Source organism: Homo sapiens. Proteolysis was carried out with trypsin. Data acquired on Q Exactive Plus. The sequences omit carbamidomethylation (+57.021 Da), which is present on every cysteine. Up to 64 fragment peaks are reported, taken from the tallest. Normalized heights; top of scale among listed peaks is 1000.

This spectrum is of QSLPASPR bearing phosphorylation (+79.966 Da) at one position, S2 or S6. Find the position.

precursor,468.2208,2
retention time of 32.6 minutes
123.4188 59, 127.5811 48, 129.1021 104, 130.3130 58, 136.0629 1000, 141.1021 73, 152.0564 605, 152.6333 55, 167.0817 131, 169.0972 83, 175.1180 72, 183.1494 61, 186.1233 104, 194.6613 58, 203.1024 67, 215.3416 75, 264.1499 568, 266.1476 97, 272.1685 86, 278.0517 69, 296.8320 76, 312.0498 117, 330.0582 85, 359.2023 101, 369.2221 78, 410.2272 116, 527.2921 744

S2 bears the modification, and the peptide is QS[Phospho]LPASPR. y5++ at 264.1499, y3 at 359.2023 and y5 at 527.2921 will fit S2 but will not fit S6.

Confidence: 0.98
Ion assignments:
| m/z | ion |
|---|---|
| 175.1180 | y1 |
| 264.1499 | y5++ |
| 272.1685 | y2 |
| 278.0517 | b2-H2O |
| 359.2023 | y3 |
| 527.2921 | y5 |